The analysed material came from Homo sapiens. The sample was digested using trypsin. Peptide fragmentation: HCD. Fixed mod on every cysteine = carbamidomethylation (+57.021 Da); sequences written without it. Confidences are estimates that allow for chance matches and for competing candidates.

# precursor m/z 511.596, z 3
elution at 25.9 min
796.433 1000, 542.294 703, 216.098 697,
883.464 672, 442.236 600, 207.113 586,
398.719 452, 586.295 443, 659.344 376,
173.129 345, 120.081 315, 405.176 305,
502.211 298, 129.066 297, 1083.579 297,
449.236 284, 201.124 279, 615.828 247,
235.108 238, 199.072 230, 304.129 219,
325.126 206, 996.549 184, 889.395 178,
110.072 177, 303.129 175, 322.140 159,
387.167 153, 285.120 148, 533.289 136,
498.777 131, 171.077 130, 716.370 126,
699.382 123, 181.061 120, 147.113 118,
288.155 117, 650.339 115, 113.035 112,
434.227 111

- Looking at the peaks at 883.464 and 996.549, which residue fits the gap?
  The two peaks differ by 113.085; this matches leucine or isoleucine (L/I), residue mass 113.084.

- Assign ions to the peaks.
  147.113 y1 +K, 449.236 y4 +SNT, 586.295 y5 +H, 699.382 y6 +L, 796.433 y7 +P, 398.719 y7++, 883.464 y8 +S, 442.236 y8++, 996.549 y9 +L, 498.777 y9++, 1083.579 y10 +S, 542.294 y10++, 615.828 y11++ +F, 659.344 y12++ +S, 716.370 y13++ +N, 216.098 b2 +TN, 303.129 b3 +S, 533.289 y10-H2O++, 650.339 y12-H2O++, 199.072 b2-NH3, 285.120 b3-H2O, 173.129 internal-SL-CO, 201.124 internal-SL, 207.113 internal-SF-CO, 235.108 internal-SF, 288.155 internal-SLS, 304.129 internal-SFS-H2O, 322.140 internal-SFS, 110.072 Imm-H, 120.081 Imm-F

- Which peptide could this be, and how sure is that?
  TNSFSLSPLHSNTK
ID confidence: 0.99

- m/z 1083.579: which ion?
  The identity of the m/z 1083.579 peak is y10: the last 10 residues (SLSPLHSNTK), charge 1+.